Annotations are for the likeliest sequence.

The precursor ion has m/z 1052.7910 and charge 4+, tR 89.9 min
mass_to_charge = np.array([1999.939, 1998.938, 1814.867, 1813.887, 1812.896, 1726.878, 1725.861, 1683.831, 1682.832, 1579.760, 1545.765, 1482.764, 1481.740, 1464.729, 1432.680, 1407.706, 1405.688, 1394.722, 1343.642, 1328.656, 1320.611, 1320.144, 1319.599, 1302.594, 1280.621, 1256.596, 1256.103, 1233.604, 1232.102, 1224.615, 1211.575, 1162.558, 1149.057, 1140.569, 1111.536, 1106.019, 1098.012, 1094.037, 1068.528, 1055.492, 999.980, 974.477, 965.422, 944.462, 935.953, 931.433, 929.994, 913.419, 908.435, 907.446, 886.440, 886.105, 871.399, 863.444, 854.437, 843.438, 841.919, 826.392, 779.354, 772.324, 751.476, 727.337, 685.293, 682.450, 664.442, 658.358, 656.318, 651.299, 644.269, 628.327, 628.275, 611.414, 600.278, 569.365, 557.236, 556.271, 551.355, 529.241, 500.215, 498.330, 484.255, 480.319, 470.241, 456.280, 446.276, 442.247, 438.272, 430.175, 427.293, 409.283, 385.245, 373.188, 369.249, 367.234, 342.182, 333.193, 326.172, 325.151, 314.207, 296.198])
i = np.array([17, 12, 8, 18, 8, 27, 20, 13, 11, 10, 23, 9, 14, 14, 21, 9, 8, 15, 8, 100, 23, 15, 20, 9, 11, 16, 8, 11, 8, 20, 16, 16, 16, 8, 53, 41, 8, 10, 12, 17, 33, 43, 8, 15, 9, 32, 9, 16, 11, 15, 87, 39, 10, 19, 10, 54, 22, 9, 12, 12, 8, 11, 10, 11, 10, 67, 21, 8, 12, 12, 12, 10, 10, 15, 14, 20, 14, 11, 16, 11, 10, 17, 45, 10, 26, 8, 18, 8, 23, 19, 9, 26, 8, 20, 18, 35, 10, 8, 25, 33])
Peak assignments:
296.198 b3-H2O
314.207 b3
326.172 int PDL
333.193 y2
342.182 int PPF
369.249 int LLAA
373.188 int PFQ
385.245 int SLLA
409.283 b4-H2O
427.293 b4
430.175 int WDQ
446.276 y3
470.241 int PPFQ
500.215 int PTWD
529.241 int WDQV
556.271 y9^2
611.414 b6
628.275 int PTWDQ
656.318 int PPFQW
658.358 y5
664.442 b7-H2O
682.450 b7
727.337 int PTWDQV
751.476 b8-H2O
843.438 y7
854.437 y15-H2O^2
863.444 y15^2
886.105 y23^3
886.440 y23^3 iso1
974.477 y8
1094.037 y19^2
1111.536 y9
1149.057 y20-H2O^2
1224.615 y10
1320.144 y23-NH3^2
1328.656 y23^2
1394.722 y12
1464.729 y13-NH3
1682.832 y29-H2O^2
1725.861 y15
1726.878 y15 iso1
1812.896 y16
Plausible peptides:
#1 ILSLLAASGPTWDQVPPFQWSTSPFSGLLHMGQPDLWK	90%
PTMs: none | Molecular formula: C198H291N47O53S | Calculated mass: 4207.1241 Da | Mass error: +2.6 ppm | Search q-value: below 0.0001 | Source protein: Putative phospholipase B-like 2 (PLBD2, Q8NHP8) | Protein positions: 543-580 | Taxon: Homo sapiens | Order taken from the database: I1-S3, L5-A6, S8-V15, P16-Q19, W20-T22, P24-S26, G27-L28, G32-Q33, P34-D35, W37-K38

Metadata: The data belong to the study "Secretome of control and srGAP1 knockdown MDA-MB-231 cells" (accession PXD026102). organism=Homo sapiens. Sample conditions: strain: MDA-MB-231; material: conditioned medium (secretome); health: breast cancer; time: 48 h conditioning. Protease for the digest: trypsin. Instrument = Q Exactive HF.